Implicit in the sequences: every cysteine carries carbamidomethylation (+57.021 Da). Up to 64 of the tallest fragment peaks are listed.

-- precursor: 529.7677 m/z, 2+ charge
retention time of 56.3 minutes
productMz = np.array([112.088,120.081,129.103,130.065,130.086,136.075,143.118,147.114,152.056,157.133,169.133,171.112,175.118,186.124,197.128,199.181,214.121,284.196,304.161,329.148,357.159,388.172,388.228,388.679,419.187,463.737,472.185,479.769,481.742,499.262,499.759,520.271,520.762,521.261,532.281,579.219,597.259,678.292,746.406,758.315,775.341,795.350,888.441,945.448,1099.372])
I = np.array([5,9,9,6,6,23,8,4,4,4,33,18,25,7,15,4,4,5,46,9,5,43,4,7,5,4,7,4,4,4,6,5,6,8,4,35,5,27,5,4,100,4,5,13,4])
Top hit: LGLPVCDER
Chance of being right: 0.99
Alternatives: none in contention
Elemental formula: C44H75N13O15S
Share of listed intensity explained: 72%
Bonds covered: 8 of 8
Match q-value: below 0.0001
Protein: DNA ligase (ligA, Q1LNG5)
Protein's organism: Cupriavidus metallidurans
Neutral mass: 1057.521 Da
Order taken from the database: none
Explained peaks: imm R-NH3 at 112.088; a(2) at 143.118; int. PV-CO at 169.133; b(2) at 171.112; y(1) at 175.118; int. PV at 197.128; b(3) at 284.196; y(2) at 304.161; int. PVC at 357.159; y(6)^2 at 388.172; y(3) at 419.187; int. PVCD at 472.185; precursor-H2O^2 at 520.762; precursor-NH3^2 at 521.261; y(4) at 579.219; y(5) at 678.292; y(6)-NH3 at 758.315; y(6) at 775.341; y(8) at 945.448

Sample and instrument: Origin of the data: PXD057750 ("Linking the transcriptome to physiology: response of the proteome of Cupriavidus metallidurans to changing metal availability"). Biological source: Cupriavidus metallidurans CH34. Sample details: medium: Tris-buffered mineral salt medium with sodium gluconate. Cleavage enzyme: trypsin. The instrument was Orbitrap Exploris 480, and the fragmentation method was HCD.